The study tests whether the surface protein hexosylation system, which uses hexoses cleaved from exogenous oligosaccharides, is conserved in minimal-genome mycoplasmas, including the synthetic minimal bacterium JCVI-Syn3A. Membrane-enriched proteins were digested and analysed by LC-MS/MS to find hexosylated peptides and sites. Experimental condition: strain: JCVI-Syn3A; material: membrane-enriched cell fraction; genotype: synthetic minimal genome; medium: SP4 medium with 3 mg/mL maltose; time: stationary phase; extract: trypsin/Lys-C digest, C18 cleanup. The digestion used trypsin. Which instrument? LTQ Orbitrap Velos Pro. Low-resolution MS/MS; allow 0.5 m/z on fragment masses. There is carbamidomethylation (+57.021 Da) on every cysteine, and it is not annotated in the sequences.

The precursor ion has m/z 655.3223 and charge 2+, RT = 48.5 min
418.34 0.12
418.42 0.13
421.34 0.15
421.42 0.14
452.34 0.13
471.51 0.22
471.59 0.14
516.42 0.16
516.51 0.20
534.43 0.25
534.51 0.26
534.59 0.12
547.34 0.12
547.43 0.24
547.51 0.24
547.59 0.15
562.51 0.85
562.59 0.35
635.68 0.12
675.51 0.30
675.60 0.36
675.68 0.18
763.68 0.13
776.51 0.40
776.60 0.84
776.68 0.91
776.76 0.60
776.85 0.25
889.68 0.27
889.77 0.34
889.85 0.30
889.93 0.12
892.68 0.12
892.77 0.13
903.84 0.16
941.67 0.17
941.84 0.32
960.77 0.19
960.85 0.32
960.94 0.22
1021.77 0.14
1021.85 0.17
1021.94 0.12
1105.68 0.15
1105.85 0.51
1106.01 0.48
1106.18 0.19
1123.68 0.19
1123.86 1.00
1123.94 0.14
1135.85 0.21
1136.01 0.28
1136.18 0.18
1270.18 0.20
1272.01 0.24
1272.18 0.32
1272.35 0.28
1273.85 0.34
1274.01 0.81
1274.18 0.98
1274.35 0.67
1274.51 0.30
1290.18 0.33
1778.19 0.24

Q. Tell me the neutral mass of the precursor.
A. 1308.630 Da, where the mass equals 2 times (m/z − 1.00728).

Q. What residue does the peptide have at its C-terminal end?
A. That is arginine (R).

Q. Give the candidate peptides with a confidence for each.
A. SVYALTQEEGGR
Estimated confidence: 99%
Next best: nothing close

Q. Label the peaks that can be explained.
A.
- y4, 418.42
- b4, 421.34
- b5-H2O, 516.51
- b5, 534.51
- y5, 547.43
- y10++, 562.51
- b6, 635.68
- y6, 675.60
- b7, 763.68
- y7, 776.68
- y8, 889.77
- b8, 892.77
- y9, 960.85
- b9, 1021.85
- y10, 1123.86
- b11, 1136.01